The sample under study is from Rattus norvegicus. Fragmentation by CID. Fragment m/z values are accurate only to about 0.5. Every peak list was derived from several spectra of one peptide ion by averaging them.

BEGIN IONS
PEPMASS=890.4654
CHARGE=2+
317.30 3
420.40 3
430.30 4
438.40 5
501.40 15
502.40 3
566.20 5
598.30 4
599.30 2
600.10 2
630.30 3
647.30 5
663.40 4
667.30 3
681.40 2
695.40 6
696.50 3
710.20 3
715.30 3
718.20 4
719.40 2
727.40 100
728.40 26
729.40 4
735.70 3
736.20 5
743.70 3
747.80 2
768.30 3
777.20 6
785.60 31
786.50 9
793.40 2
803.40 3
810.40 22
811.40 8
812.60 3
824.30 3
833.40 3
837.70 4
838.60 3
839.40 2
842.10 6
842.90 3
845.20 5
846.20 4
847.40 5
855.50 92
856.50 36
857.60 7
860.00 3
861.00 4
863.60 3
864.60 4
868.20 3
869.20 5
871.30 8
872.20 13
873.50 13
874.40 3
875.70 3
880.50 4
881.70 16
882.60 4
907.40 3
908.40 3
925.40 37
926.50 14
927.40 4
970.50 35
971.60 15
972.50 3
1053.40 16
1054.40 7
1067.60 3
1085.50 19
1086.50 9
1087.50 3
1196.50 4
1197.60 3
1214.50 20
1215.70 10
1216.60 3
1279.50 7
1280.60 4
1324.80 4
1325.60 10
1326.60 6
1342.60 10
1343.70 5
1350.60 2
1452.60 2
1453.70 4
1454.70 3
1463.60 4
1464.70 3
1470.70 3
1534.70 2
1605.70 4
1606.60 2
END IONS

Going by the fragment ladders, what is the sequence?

A precursor at m/z 890.4654 with charge 2+ means a neutral mass of 1778.916 Da.

y ladder (C-terminus first), start = water + proton (19.018):
y? 317.30: +298.28 = an unresolved gap
y? 430.30: +113.00 = L/I
y? 501.40: +71.10 = A
y? 630.30: +128.90 = E
y? 727.40: +97.10 = P
y? 855.50: +128.10 = K/Q
y? 970.50: +115.00 = D
y? 1085.50: +115.00 = D
y? 1214.50: +129.00 = E
y? 1342.60: +128.10 = K/Q
y? 1470.70: +128.10 = K/Q
From the final y ion to the whole peptide (MH+): 309.22 = an unresolved gap

Here is the b series, read from the N-terminus and starting from a proton (1.007):
b? 695.40: +694.39 = an unresolved gap
b? 810.40: +115.00 = D
b? 925.40: +115.00 = D
b? 1053.40: +128.00 = K/Q
b? 1279.50: +226.10 = a gap, perhaps E + P, or L/I + L/I
b? 1350.60: +71.10 = A
b? 1534.70: +184.10 = a gap, perhaps A + L/I, or P + S
b? 1605.70: +71.00 = A
MH+ less water exceeds the last b ion by 156.21, corresponding to R

The complement of y 317.30 lies 71.07 from b 1534.70: A

That gives <309.22>(K/Q)(K/Q)EDD(K/Q)PEALAAR; these steps do not settle the rest. Leu and Ile weigh the same, so both are written L.

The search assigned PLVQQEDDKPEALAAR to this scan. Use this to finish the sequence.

PLV accounts for the 309.22 gap (calc. 309.205).
Total: 1778.916 Da calculated, 1778.916 Da from the precursor.

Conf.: secure
What each peak is:
* 727.40 = y7
* 855.50 = y8
* 925.40 = b8
* 856.50 = y8 iso1
* 970.50 = y9
* 785.60 = y14^2
* 728.40 = y7 iso1
* 810.40 = b7
* 1214.50 = y11
* 1085.50 = y10
* 1053.40 = b9
* 881.70 = parent-H2O^2
* 501.40 = y5
* 971.60 = y9 iso1
* 926.50 = b8 iso1
* 1325.60 = y12-NH3
* 1215.70 = y11 iso1
* 1342.60 = y12
* 1086.50 = y10 iso1
* 811.40 = b7 iso1
* 1279.50 = b11
* 1054.40 = b9 iso1
* 1326.60 = y12-NH3 iso1
* 695.40 = b6
* 1343.70 = y12 iso1
* 1605.70 = b15
* 1280.60 = b11 iso1
* 430.30 = y4
* 1453.70 = y13-NH3
* 1196.50 = y11-H2O
* 317.30 = y3
* 1454.70 = y13-NH3 iso1
* 502.40 = y5 iso1
* 908.40 = b8-NH3
* 667.30 = a6
* 907.40 = b8-H2O
* 630.30 = y6
* 1470.70 = y13
* 1067.60 = y10-H2O
* 1350.60 = b12
* 1452.60 = y13-H2O
* 1534.70 = b14
* 793.40 = b7-NH3
* 1606.60 = b15 iso1